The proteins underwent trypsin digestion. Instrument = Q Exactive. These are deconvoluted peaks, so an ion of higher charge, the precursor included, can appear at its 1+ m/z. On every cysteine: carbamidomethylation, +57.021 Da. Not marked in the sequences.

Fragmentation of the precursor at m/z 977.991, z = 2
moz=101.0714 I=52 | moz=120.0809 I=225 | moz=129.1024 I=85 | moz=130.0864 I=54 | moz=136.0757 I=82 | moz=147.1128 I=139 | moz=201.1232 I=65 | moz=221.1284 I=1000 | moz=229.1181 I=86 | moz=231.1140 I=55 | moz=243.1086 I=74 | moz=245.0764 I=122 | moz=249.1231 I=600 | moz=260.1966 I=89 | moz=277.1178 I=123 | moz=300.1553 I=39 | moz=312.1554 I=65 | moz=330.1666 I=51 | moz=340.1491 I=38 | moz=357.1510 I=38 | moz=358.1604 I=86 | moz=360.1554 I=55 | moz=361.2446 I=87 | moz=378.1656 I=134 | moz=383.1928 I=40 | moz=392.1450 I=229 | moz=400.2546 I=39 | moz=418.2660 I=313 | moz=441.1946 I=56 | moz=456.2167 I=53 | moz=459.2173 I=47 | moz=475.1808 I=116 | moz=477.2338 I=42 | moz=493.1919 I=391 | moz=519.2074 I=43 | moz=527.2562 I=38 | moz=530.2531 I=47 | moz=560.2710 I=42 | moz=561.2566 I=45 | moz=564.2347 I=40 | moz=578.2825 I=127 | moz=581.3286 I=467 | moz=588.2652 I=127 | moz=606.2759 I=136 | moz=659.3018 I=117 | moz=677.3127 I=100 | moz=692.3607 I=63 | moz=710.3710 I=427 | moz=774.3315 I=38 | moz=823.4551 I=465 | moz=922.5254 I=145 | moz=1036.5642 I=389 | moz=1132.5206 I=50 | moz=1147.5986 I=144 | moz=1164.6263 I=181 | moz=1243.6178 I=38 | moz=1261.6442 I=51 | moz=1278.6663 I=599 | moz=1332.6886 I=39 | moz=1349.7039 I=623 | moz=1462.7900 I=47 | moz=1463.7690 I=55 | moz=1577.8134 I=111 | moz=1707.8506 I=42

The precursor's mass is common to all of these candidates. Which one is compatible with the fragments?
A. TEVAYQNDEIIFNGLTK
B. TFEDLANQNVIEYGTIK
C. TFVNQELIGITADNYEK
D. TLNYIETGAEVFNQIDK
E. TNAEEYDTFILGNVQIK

Option B. b and y ions matched: 5 for A, 20 for B, 3 for C, 1 for D and 2 for E.

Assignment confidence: confident, 99%
Matched peaks: 101.0714 is imm(Q), 120.0809 is imm(F), 129.1024 is y1-H2O, 130.0864 is y1-NH3, 136.0757 is imm(Y), 147.1128 is y1, 201.1232 is int DL-CO, 221.1284 is a2, 229.1181 is int DL, 231.1140 is b2-H2O, 243.1086 is int NQ, 245.0764 is int ED, 249.1231 is b2, 260.1966 is y2, 277.1178 is int FE, 300.1553 is int DLA, 340.1491 is int EDL-H2O, 357.1510 is int NQN, 358.1604 is int EDL, 360.1554 is b3-H2O, 361.2446 is y3, 378.1656 is b3, 392.1450 is int FED, 400.2546 is y4-H2O, 418.2660 is y4, 456.2167 is int NQNV, 475.1808 is b4-H2O, 493.1919 is b4, 578.2825 is a5, 581.3286 is y5, 588.2652 is b5-H2O, 606.2759 is b5, 659.3018 is b6-H2O, 677.3127 is b6, 692.3607 is y6-H2O, 710.3710 is y6, 774.3315 is b7-NH3, 823.4551 is y7, 922.5254 is y8, 1036.5642 is y9, 1132.5206 is b10, 1147.5986 is y10-NH3, 1164.6263 is y10, 1261.6442 is y11-NH3, 1278.6663 is y11, 1332.6886 is y12-NH3, 1349.7039 is y12, 1462.7900 is y13, 1577.8134 is y14